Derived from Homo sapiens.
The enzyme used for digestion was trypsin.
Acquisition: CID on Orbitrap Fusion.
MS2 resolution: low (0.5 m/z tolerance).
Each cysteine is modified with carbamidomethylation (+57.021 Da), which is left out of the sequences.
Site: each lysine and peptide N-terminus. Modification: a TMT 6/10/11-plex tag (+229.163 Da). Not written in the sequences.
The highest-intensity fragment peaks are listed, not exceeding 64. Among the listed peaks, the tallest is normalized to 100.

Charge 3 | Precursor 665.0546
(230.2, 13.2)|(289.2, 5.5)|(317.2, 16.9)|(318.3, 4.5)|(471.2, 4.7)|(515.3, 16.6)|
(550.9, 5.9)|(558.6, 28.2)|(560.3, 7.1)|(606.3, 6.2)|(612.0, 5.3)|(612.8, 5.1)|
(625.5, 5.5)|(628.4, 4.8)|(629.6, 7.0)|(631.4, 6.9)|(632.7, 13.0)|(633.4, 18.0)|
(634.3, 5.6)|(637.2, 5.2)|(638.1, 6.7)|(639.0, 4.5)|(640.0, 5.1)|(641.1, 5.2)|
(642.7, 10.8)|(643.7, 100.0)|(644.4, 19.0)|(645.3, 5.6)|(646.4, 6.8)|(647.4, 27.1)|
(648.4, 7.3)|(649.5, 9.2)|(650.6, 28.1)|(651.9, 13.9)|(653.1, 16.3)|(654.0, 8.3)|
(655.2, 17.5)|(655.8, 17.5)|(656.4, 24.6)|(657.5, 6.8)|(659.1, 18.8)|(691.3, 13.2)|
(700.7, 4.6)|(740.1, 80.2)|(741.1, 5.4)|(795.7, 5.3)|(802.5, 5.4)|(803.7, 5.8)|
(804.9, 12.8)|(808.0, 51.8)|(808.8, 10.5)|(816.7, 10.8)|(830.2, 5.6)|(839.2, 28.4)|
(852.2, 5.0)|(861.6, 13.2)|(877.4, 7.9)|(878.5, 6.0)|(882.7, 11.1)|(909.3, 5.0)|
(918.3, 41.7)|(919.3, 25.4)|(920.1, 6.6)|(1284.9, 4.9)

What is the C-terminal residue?
R = arginine.

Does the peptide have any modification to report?
No, there is none to report.

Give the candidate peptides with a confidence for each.
SPTPPPSSKPSSIPR
ID confidence: very high

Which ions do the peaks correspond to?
{"656.4": "y6", "550.9": "y8 2+", "1284.9": "y10", "642.7": "y10 2+", "740.1": "y12 2+", "839.2": "y14 2+", "317.2": "b1", "515.3": "b3", "804.9": "b12 2+", "861.6": "b13 2+", "289.2": "a1", "691.3": "y11 2+ or b5-H2O", "659.1": "parent-H2O 3+", "657.5": "y6 13C"}

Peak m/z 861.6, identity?
The annotation at m/z 861.6 is b13 2+, which stands for the first 13 residues (SPTPPPSSKPSSI), charge 2+.

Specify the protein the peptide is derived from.
Transcription factor SPT20 homolog (SUPT20H, Q8NEM7), residues 492 to 506.

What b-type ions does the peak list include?
b1, b3, b12 and b13.

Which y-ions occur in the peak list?
y6, y8, y10, y12 and y14.